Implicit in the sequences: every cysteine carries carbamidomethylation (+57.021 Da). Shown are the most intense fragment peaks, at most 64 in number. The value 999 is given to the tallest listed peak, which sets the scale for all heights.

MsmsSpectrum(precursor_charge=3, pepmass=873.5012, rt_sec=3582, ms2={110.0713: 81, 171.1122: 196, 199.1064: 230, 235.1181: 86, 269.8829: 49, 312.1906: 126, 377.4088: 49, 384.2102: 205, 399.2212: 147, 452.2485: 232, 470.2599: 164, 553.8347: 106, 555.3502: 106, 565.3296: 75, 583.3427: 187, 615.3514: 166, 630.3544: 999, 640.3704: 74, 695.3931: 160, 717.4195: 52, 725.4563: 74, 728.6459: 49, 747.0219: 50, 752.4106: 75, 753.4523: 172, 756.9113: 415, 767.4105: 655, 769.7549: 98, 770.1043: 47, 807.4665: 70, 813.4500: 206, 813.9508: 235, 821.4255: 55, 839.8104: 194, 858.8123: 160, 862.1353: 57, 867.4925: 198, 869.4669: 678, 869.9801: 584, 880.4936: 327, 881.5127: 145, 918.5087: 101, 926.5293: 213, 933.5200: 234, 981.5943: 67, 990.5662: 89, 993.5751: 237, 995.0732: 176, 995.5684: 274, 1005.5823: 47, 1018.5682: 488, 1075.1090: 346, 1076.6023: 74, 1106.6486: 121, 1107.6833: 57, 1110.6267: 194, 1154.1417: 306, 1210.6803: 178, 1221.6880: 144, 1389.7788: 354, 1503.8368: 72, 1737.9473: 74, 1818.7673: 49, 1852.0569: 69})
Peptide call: TPLSALGLKPHNPADILLHPTGVTR, 99%
Modifications: none | Elemental formula: C118H196N34O33 | Theoretical neutral mass: 2617.4704 Da | Share of listed intensity explained: 83% | Bonds covered: 17 of 24
Identified fragments:
- imm. H, 110.07
- a2, 171.11
- b2, 199.11
- int. PH, 235.12
- b3, 312.19
- y7^2+, 384.21
- b4, 399.22
- b5-H2O, 452.25
- b5, 470.26
- y10^2+, 553.83
- a6, 555.35
- b6-H2O, 565.33
- b6, 583.34
- b12^2+, 615.35
- y6, 630.35
- b7, 640.37
- y13^2+, 695.39
- a8, 725.46
- y14^2+, 752.41
- b8, 753.45
- b15^2+, 756.91
- y7, 767.41
- b16^2+, 813.45
- b16^2+ isotope, 813.95
- y24^3+, 839.81
- prec-H2O^3+, 867.49
- y16^2+, 869.47
- y8, 880.49
- b18^2+, 926.53
- y17^2+, 933.52
- y9, 993.58
- b19^2+, 995.07
- b19^2+ isotope, 995.57
- y19^2+, 1018.57
- y20^2+, 1075.11
- y21^2+, 1110.63
- y22^2+, 1154.14
- y23^2+, 1210.68
- y11, 1221.69
- y13, 1389.78
- y14, 1503.84
- y16, 1737.95
- b18, 1852.06

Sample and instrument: The sample was taken from Homo sapiens. The technique used to fragment the peptides was HCD.